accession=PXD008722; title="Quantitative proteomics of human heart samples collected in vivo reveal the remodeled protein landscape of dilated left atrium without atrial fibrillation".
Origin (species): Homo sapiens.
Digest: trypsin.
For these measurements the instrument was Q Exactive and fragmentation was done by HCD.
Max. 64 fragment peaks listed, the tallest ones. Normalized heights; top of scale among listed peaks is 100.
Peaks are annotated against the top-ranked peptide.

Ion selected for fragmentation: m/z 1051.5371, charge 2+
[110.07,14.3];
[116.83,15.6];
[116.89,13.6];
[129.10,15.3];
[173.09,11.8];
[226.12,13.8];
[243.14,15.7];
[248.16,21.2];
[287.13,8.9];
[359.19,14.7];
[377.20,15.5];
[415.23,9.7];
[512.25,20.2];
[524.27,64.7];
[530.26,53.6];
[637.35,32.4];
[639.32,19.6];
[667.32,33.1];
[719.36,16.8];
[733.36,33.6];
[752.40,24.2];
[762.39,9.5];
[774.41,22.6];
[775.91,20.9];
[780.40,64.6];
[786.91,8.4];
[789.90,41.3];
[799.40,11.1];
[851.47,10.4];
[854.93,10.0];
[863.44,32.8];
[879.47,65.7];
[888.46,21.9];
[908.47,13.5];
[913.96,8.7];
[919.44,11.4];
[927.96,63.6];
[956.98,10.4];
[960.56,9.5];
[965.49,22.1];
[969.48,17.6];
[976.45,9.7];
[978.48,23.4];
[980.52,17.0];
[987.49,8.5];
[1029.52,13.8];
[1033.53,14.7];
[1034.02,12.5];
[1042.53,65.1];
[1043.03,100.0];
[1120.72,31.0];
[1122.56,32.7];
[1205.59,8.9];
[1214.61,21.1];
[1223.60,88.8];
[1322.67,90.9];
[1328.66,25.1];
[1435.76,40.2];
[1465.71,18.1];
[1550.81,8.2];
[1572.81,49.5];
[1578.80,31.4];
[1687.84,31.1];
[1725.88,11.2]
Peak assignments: y2 248.16, y3 377.20, y4 524.27, y5 637.35, y6 774.41, y7 888.46, y9 1122.56, y10 1223.60, y11 1322.67, y12 1435.76, y13 1572.81, y13++ 786.91, y14 1687.84, y15++ 908.47, y16++ 965.49, b2 173.09, b3 287.13, b4 415.23, b5 530.26, b6 667.32, b7 780.40, b8 879.47, b9 980.52, b11 1214.61, b12 1328.66, b13 1465.71, b13++ 733.36, b14 1578.80, b14++ 789.90, b15 1725.88, b15++ 863.44, b16++ 927.96, b17++ 978.48, y1-H2O 129.10, y3-H2O 359.19, y10-H2O 1205.59, y16-NH3++ 956.98, b5-H2O 512.25, b7-H2O 762.39, b15-NH3++ 854.93, b16-NH3++ 919.44, b17-H2O++ 969.48, a6 639.32, a7 752.40, a8 851.47, a14 1550.81, p-H2O++ 1042.53, p-NH3++ 1043.03, internal-NK 243.14, immonium H 110.07
Shortlist:
1. TANKDHLVTAYNHLFETK: very strong, 99%
Formula: C94H144N26O29
Monoisotopic mass: 2101.0593 Da
Error: +0.2 ppm
Cleavages seen: 15 of 17
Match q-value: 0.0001
Protein: Peptidyl-prolyl cis-trans isomerase FKBP3 (FKBP3, Q00688)
Organism: Homo sapiens